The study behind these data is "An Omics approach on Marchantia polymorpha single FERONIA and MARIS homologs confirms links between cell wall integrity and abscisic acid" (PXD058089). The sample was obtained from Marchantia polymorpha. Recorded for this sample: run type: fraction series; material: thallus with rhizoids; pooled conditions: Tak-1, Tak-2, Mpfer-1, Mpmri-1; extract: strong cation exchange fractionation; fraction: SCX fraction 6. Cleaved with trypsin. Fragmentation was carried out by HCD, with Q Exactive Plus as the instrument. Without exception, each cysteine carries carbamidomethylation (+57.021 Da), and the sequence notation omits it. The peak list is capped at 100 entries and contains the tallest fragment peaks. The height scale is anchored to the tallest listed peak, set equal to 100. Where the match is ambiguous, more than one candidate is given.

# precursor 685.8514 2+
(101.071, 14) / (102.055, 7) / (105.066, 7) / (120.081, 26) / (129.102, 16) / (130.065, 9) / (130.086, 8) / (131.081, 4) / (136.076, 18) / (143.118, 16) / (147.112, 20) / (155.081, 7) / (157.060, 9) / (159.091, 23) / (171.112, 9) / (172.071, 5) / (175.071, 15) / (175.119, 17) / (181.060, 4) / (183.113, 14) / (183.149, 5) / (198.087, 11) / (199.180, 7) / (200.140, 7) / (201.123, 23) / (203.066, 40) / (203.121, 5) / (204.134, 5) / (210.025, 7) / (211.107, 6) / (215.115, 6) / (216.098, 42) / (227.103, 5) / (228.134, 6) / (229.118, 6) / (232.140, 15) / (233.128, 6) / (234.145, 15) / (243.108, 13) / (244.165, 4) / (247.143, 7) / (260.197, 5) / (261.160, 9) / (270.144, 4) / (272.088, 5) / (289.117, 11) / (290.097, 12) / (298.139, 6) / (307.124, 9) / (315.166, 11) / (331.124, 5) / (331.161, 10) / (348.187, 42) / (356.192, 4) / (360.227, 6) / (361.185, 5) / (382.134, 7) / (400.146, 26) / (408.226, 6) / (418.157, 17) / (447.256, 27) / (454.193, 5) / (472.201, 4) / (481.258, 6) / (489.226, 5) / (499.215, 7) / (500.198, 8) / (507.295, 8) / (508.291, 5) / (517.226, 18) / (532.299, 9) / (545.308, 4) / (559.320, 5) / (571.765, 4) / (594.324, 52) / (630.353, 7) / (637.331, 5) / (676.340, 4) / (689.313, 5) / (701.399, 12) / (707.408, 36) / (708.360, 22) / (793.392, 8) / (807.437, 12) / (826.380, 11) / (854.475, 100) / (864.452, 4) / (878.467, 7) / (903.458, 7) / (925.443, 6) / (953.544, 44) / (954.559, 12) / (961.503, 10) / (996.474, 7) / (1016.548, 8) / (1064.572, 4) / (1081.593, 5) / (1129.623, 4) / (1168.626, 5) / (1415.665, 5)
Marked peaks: 101.071 -> imm(Q), 120.081 -> imm(F), 129.102 -> y1-H2O, 130.086 -> y1-NH3, 147.112 -> y1, 175.071 -> a2, 198.087 -> int(SQ-H2O), 200.140 -> int(QV-CO), 203.066 -> b2, 216.098 -> int(SQ), 228.134 -> int(QV), 234.145 -> y2, 247.143 -> int(VF), 261.160 -> int(FL), 272.088 -> b3-H2O, 290.097 -> b3, 315.166 -> int(SQV), 331.124 -> int(DSQ), 331.161 -> y3-NH3, 348.187 -> y3, 360.227 -> int(VFL), 361.185 -> int(FVN), 400.146 -> b4-H2O, 408.226 -> int(FLF), 418.157 -> b4, 447.256 -> y4, 489.226 -> a5, 499.215 -> b5-H2O, 500.198 -> b5-NH3, 507.295 -> int(VFLF), 517.226 -> b5, 532.299 -> y9-H2O++, 594.324 -> y5, 707.408 -> y6, 854.475 -> y7, 953.544 -> y8, 1064.572 -> y9-NH3, 1081.593 -> y9, 1168.626 -> y10
Best hit: SDSQVFLFVNSK - 99%
PTMs: none
Mass error: +0.3 ppm
Explained intensity: 59%
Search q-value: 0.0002
Measured neutral mass: 1369.688 Da
Order not fixed by the main ion series: S1-D2